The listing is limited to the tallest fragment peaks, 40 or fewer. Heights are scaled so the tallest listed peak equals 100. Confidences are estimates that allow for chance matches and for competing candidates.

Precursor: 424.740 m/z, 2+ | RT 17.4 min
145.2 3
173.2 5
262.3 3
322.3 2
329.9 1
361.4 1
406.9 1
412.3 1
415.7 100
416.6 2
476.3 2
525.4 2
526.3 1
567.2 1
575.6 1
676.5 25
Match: TATVELSK - strong, 90%
Modifications: none
Chemical formula: C36H65N9O14
Monoisotopic mass: 847.4651 Da
Intensity explained: 88%
Backbone bonds with an ion: 2 of 7
Measured neutral mass: 847.465 Da
Order not fixed by the main ion series: T1-A2, T3-V4, E5-K8
Fragment matches:
145.2 3 a2+
173.2 5 b2+
262.3 3 unassigned
322.3 2 unassigned
329.9 1 unassigned
361.4 1 unassigned
406.9 1 unassigned
412.3 1 unassigned
415.7 100 precursor-H2O++
416.6 2 unassigned
476.3 2 y4+
525.4 2 unassigned
526.3 1 unassigned
567.2 1 unassigned
575.6 1 unassigned
676.5 25 y6+

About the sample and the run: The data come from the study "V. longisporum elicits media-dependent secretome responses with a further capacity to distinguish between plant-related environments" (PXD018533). The sample comes from Verticillium longisporum. Sample details: strain: Vl43; material: culture supernatant (exoproteome); medium: simulated xylem medium; time: 4 days in test medium after 4 days pre-culture. The digesting enzyme was trypsin. Note that the data were acquired on LTQ Orbitrap Velos with CID fragmentation. MS2 resolution: low (0.5 m/z tolerance).